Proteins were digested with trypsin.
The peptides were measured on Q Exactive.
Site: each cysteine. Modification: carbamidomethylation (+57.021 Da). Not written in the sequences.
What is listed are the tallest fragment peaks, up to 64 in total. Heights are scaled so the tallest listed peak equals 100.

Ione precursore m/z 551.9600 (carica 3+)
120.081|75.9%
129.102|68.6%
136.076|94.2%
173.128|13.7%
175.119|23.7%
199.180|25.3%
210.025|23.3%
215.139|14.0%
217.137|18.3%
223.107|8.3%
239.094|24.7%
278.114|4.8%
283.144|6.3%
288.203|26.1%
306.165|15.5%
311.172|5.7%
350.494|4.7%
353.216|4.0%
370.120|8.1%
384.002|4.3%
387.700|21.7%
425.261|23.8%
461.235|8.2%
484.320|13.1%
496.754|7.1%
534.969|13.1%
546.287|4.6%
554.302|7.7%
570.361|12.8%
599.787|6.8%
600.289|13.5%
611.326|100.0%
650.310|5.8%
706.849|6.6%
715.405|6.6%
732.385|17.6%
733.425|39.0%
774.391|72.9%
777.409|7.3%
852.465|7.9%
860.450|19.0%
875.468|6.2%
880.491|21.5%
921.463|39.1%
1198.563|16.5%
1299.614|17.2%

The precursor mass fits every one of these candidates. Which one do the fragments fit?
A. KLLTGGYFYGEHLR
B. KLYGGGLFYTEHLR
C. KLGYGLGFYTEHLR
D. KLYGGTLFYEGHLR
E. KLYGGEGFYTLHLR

A fits best.

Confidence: 99%
Labelled peaks: 611.326 -> y5; 136.076 -> imm. Y; 120.081 -> imm. F; 774.391 -> y6; 921.463 -> y7; 733.425 -> b7; 288.203 -> y2; 425.261 -> y3; 175.119 -> y1; 387.700 -> y6 2+; 880.491 -> b8; 1299.614 -> y11; 1198.563 -> y10; 306.165 -> y5 2+; 215.139 -> internal-LT; 570.361 -> b6; 461.235 -> y7 2+; 554.302 -> y4; 599.787 -> y10 2+; 706.849 -> y12 2+; 715.405 -> b7-H2O; 650.310 -> y11 2+; 278.114 -> internal-GGY; 546.287 -> p-NH3 3+